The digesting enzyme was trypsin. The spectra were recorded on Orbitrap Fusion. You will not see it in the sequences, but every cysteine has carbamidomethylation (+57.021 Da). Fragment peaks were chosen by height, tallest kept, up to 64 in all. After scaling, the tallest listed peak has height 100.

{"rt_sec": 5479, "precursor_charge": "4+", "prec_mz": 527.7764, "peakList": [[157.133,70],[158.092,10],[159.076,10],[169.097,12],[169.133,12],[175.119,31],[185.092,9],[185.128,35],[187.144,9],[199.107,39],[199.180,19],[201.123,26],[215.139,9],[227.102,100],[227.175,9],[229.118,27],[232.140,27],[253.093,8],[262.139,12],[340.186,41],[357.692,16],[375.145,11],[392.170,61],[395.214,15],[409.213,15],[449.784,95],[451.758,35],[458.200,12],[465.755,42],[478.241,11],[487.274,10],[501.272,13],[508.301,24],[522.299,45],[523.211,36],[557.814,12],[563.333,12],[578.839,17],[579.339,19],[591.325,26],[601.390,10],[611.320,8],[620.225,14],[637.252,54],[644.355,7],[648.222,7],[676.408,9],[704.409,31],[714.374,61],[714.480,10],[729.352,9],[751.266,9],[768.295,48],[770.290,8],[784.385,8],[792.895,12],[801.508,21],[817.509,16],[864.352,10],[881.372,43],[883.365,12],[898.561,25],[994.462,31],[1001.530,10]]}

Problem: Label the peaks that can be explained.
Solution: a2+ (157.13), y1-NH3+ (158.09), y1+ (175.12), b2+ (185.13), y2+ (232.14), internal-PEL (340.19), y3-NH3+ (375.15), y3+ (392.17), internal-PKDH (478.24), b9++ (501.27), y4+ (523.21), b10++ (557.81), internal-PKDHI (591.33), y5-NH3+ (620.23), y5+ (637.25), internal-PKDHII (704.41), y6-NH3+ (751.27), y6+ (768.30), y13-NH3++ (784.39), y13++ (792.90), y7-NH3+ (864.35), y7+ (881.37), y8+ (994.46), b9+ (1001.53)

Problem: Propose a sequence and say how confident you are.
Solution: LAPELPKDHIIIMNMCGR
Probability correct: 99%

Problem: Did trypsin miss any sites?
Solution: 1 missed: after K7.

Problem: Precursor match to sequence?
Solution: Calculated m/z 527.7758 implies an error of +1.2 ppm.

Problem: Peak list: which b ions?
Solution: b2, b9 and b10.

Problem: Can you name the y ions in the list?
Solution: y1, y2, y3, y4, y5, y6, y7, y8 and y13.